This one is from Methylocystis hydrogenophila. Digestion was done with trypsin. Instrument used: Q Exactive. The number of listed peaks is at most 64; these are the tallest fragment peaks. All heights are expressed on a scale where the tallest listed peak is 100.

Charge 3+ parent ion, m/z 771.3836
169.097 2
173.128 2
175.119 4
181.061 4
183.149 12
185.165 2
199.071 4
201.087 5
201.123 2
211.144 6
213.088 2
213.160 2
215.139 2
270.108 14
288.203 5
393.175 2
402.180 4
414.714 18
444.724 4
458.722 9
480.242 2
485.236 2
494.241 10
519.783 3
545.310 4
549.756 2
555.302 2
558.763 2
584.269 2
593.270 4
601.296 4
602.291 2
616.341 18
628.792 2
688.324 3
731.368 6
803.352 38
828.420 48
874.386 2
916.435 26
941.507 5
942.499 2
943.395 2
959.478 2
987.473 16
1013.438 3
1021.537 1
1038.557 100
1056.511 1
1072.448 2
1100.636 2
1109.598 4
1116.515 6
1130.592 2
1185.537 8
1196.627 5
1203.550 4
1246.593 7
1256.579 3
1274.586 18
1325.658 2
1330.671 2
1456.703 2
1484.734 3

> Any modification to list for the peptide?
Negative.

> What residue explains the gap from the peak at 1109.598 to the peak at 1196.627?
Spacing 87.029 -> serine (S), residue mass 87.032.

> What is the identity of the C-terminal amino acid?
Arginine [R].

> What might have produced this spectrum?
#1 DRDTLSDIAESAPLPDAGAELR 0.99

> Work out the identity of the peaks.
[(169.10, "int AP"), (173.13, "int LS-CO"), (175.12, "y1"), (183.15, "int PL-CO"), (201.09, "int AE"), (201.12, "int LS"), (211.14, "int PL"), (213.09, "int PD"), (215.14, "int TL"), (288.20, "y2"), (393.18, "b7-H2O^2"), (402.18, "b7^2"), (414.71, "y8^2"), (458.72, "b8^2"), (485.24, "b9-H2O^2"), (494.24, "b9^2"), (519.78, "y10^2"), (545.31, "y5"), (549.76, "b10-H2O^2"), (555.30, "y11^2"), (558.76, "b10^2"), (584.27, "b5-NH3"), (593.27, "b11-H2O^2"), (601.30, "b5"), (616.34, "y6"), (628.79, "b12-H2O^2"), (688.32, "b6"), (731.37, "y7"), (803.35, "b7"), (828.42, "y8"), (916.44, "b8"), (941.51, "y9"), (959.48, "a9"), (987.47, "b9"), (1021.54, "y10-NH3"), (1038.56, "y10"), (1109.60, "y11"), (1116.52, "b10"), (1185.54, "b11-H2O"), (1196.63, "y12"), (1203.55, "b11"), (1246.59, "a12"), (1256.58, "b12-H2O"), (1274.59, "b12"), (1325.66, "y13"), (1484.73, "b14")]

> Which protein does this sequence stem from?
DGQHR domain-containing protein (EHO51_09110, A0A3G8M561, Methylocystis rosea), residues 2 to 23.

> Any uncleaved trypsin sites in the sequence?
After R2; 1 in total.

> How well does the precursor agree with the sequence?
Computed m/z 771.3837, giving -0.1 ppm error.